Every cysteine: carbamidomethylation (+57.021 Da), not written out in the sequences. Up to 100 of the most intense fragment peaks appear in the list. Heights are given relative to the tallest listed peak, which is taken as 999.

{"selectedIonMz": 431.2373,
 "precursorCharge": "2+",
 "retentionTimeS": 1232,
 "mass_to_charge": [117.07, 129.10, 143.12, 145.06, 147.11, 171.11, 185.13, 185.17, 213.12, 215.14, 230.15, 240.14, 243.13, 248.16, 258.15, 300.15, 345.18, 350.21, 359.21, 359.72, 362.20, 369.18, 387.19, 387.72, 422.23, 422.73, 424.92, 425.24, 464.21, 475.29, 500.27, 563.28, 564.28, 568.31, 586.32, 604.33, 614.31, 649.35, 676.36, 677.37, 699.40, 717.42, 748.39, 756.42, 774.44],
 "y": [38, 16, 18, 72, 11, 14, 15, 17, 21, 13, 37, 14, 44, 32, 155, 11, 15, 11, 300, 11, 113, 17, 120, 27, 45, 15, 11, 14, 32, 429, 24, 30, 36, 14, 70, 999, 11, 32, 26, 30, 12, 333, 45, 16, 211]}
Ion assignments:
| m/z | ion |
|---|---|
| 147.11 | y1 |
| 248.16 | y2 |
| 362.20 | y3 |
| 475.29 | y4 |
| 604.33 | y5 |
| 717.42 | y6 |
| 359.21 | y6 2+ |
| 774.44 | y7 |
| 387.72 | y7 2+ |
| 145.06 | b2 |
| 258.15 | b3 |
| 387.19 | b4 |
| 500.27 | b5 |
| 614.31 | b6 |
| 129.10 | y1-H2O |
| 345.18 | y3-NH3 |
| 586.32 | y5-H2O |
| 699.40 | y6-H2O |
| 350.21 | y6-H2O 2+ |
| 756.42 | y7-H2O |
| 240.14 | b3-H2O |
| 369.18 | b4-H2O |
| 117.07 | a2 |
| 230.15 | a3 |
| 422.23 | prec-H2O 2+ |
| 422.73 | prec-NH3 2+ |
| 143.12 | internal GL-CO |
| 171.11 | internal GL |
| 215.14 | internal LE-CO |
| 243.13 | internal LE |
Proposed sequence: SGLEINTK
Confidence: 99%
Modifications: none
Molecular formula: C36H64N10O14
Precursor error: -0.3 ppm
Share of listed intensity explained: 90%
Backbone bonds with an ion: 7 of 7
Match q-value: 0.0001
Protein: Protein fluG like (CEY00_Acc03164, A0A2R6RS85)
Location: 178-185
Stretches of unproven order: none

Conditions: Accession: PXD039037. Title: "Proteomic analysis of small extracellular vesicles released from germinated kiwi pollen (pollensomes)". Species of origin: Actinidia chinensis. Sample conditions: material: extracellular vesicles from pollen; treatment: germinated pollen; medium: germination medium (10% sucrose, boric acid, calcium nitrate). Proteolysis: trypsin. Instrument for these spectra: TripleTOF 6600.